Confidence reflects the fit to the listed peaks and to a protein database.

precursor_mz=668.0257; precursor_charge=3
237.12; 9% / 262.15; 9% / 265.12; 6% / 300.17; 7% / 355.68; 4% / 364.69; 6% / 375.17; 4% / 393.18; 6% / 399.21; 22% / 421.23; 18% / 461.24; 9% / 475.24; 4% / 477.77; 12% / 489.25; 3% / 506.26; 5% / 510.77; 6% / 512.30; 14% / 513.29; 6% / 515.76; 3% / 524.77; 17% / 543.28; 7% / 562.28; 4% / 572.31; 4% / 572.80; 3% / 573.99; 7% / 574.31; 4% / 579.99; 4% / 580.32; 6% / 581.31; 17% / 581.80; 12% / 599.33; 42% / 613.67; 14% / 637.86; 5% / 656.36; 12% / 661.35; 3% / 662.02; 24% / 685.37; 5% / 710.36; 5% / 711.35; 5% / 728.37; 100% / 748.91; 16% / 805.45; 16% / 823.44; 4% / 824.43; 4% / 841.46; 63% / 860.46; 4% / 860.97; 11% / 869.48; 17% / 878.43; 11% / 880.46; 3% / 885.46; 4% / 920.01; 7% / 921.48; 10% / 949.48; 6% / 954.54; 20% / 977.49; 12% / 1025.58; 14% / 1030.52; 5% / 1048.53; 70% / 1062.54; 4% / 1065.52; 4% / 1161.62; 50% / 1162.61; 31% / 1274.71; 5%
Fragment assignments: 262.15: y2; 399.21: y3; 512.30: y4; 599.33: y5; 300.17: y5++; 728.37: y6; 364.69: y6++; 841.46: y7; 421.23: y7++; 954.54: y8; 477.77: y8++; 1025.58: y9; 513.29: y9++; 748.91: y13++; 805.45: y14++; 869.48: y15++; 579.99: y15+++; 920.01: y16++; 613.67: y16+++; 265.12: b2; 393.18: b3; 506.26: b4; 878.43: b7; 977.49: b8; 489.25: b8++; 1048.53: b9; 524.77: b9++; 1161.62: b10; 581.31: b10++; 1274.71: b11; 637.86: b11++; 710.36: y6-H2O; 355.68: y6-H2O++; 823.44: y7-H2O; 824.43: y7-NH3; 860.97: y15-NH3++; 375.17: b3-H2O; 1030.52: b9-H2O; 515.76: b9-H2O++; 572.31: b10-H2O++; 572.80: b10-NH3++; 237.12: a2; 662.02: precursor-H2O+++; 580.32: y15+++ M+1
Call: YTQLKEDVALLESLHSR 99%
Modifications: none
Theoretical neutral mass: 2001.0531 Da
Bond coverage: 13 of 16
Protein match: Peptide chain release factor 2 (prfB, A0A0D8FUY5)
Precursor neutral mass: 2001.055 Da

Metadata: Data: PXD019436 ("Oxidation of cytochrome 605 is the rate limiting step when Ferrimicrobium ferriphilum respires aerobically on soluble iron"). Organism of origin: Ferrimicrobium acidiphilum DSM 19497. The sample: strain: DSM 19497; material: cells. The proteins underwent trypsin digestion. Spectra were acquired by HCD fragmentation; the instrument was Orbitrap Fusion.